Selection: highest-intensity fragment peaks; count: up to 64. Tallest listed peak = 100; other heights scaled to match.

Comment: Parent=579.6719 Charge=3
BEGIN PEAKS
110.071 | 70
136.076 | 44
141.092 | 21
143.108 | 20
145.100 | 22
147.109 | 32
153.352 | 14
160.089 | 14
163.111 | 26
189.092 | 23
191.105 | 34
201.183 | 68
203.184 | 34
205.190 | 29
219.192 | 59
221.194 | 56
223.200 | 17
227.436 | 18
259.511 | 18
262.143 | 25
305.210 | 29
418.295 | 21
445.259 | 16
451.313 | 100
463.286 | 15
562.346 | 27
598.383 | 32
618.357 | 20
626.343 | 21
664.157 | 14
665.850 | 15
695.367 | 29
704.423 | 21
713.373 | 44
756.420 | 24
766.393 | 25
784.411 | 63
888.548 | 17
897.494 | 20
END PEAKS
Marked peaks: 136.08 immonium Y, 305.21 whole tag, 451.31 y1, 598.38 y2, 626.34 b3, 695.37 b4-H2O, 713.37 b4, 756.42 a5, 766.39 b5-H2O, 784.41 b5, 897.49 b6
Best hit: [iTRAQ8plex]-TGYSAILEFK[iTRAQ8plex], confident
Modified residues: an iTRAQ 8-plex tag on the N-terminus and an iTRAQ 8-plex tag on K10
Calculated monoisotopic mass: 1735.9970 Da
Error: -1.8 ppm
Share of listed intensity explained: 36%
Bond coverage: 6 of 9
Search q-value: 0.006
Protein: Oxysterol-binding protein (OSBPL8, A0A452E3Z5)
Residues: 611-620
Neutral mass: 1735.994 Da
Residues the ladder does not order: T1-Y3, L7-E8

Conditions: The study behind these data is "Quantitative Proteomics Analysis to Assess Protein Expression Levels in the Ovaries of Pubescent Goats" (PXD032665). Material from Capra hircus was analysed. Recorded for this sample: strain: Anhui white goat; material: ovary; itraq mix: prepubertal and pubertal ovaries. Proteolytic enzyme: trypsin. Spectra from Q Exactive HF.